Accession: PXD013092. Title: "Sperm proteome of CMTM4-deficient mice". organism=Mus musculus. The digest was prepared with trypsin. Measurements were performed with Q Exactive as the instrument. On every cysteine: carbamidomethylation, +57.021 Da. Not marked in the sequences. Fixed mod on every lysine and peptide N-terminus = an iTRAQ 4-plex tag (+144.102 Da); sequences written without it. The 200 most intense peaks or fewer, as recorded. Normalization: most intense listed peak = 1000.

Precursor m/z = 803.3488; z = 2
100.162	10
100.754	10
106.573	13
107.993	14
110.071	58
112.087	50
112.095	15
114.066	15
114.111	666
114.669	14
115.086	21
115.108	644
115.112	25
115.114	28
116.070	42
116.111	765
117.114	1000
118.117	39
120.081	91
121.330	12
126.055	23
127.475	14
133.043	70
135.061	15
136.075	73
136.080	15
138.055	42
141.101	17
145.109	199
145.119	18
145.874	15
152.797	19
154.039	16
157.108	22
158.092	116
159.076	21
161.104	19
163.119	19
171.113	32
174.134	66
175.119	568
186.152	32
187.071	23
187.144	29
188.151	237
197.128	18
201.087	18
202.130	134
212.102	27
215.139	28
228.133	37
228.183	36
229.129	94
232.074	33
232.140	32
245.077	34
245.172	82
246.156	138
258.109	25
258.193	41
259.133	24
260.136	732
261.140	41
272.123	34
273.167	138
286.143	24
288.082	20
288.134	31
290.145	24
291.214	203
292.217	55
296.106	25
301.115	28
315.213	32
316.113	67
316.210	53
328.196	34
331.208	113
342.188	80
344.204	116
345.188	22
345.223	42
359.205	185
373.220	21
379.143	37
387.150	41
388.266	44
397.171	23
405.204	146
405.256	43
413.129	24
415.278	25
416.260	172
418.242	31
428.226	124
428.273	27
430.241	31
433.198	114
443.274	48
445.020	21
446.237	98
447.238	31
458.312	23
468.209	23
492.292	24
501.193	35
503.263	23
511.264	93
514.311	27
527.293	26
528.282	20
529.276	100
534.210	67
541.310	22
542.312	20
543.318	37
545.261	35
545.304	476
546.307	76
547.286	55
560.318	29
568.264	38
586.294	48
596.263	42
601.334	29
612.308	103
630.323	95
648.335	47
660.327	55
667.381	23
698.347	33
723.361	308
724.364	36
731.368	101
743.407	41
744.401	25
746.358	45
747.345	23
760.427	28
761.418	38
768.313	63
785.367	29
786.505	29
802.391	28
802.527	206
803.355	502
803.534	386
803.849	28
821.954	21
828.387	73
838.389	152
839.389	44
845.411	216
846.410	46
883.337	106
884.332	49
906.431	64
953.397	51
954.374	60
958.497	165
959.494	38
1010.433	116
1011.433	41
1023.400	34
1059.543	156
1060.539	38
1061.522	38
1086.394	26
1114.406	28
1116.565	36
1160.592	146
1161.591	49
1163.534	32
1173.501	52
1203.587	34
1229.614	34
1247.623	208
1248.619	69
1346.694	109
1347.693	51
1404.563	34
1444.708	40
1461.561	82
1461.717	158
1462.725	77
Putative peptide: GACYGDDACFVAR (confident)
Molecular formula: C64[13C]3H100N19[15N]O22S2
Calculated mass: 1604.6833 Da
Precursor error: -0.2 ppm
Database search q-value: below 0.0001
Protein: Protein phosphatase PTC7 homolog (Pptc7, Q6NVE9)
Location: 61-73
Protein's organism: Mus musculus
Measured neutral mass: 1604.683 Da
Ion assignments: 117.11 reporter | 116.11 reporter | 114.11 reporter | 115.11 reporter | 175.12 y1 | 723.36 y6 | 145.11 whole tag | 838.39 y7 | 405.20 a3 | 273.17 b2 | 246.16 y2 | 202.13 b1 | 158.09 y1-NH3 | 1010.43 y9 | 433.20 b3 | 883.34 b7 | 229.13 y2-NH3 | 120.08 Imm-F | 245.17 a2 | 136.08 Imm-Y | 133.04 Imm-C(cam) | 174.13 a1 | 768.31 b6 | 954.37 b8 | 1173.50 y10 | 112.09 Imm-R-NH3 | 839.39 y7 isotope | 345.22 y3 | 596.26 b4 | 1011.43 y9 isotope | 118.12 reporter isotope | 568.26 a4 | 379.14 internal ACF | 724.36 y6 isotope | 328.20 y3-NH3 | 1404.56 y12 | 1114.41 b9 | 115.11 reporter | 115.11 reporter | 492.29 y4 | 468.21 y8-H2O++ | 157.11 y1-H2O | 288.08 internal GDD